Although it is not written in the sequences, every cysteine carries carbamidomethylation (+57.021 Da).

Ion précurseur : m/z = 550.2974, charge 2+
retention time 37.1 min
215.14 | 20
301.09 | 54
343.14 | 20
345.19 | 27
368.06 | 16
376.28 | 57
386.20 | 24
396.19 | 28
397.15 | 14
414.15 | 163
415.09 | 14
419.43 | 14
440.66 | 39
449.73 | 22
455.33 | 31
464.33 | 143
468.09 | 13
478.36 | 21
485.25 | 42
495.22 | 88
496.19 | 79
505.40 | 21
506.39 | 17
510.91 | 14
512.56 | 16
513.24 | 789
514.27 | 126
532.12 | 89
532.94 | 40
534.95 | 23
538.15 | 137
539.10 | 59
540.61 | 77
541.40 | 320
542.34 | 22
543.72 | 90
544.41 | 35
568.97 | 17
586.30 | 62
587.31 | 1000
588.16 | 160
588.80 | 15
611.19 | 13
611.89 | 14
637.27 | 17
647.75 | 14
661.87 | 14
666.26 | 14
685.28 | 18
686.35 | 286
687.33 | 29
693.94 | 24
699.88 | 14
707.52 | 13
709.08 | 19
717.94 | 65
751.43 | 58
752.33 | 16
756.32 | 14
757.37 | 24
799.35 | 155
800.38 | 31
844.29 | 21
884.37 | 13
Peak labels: 587.31: y5+ | 686.35: y6+ | 799.35: y7+ | 464.33: y8++ | 301.09: b3+ | 414.15: b4+ | 513.24: b5+ | 757.37: b7+ | 844.29: b8+ | 396.19: b4-H2O+ | 495.22: b5-H2O+ | 386.20: a4+ | 485.25: a5+ | 541.40: precursor-H2O++ | 415.09: b4+ iso1 | 514.27: b5+ iso1 | 588.16: y5+ iso1 | 687.33: y6+ iso1 | 800.38: y7+ iso1
Putative peptide: GDQLVPFSTK(+8)
ID confidence: very strong, 99%
Mods: a heavy SILAC label on K10 | Elemental formula: C43[13C]6H78N10[15N]2O16 | Precursor error: +0.2 ppm | Matched intensity: 71% | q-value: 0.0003 | Species: Homo sapiens | Neutral mass: 1098.580 Da | Order not fixed by the main ion series: G1-D2, P6-F7, T9-K10

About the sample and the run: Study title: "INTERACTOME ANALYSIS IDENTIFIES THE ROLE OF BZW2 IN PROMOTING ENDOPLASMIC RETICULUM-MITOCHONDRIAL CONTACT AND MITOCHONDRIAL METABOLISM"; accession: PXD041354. Sample source (organism): Homo sapiens. Experimental condition: strain: HEK293; material: cells; genotype: stable BZW2 expression; extract: anti-FLAG immunoprecipitation. Enzyme used for proteolysis: trypsin. The instrument in this experiment was Orbitrap Fusion; ions were fragmented by CID. Expect fragment mass errors of up to 0.5 m/z.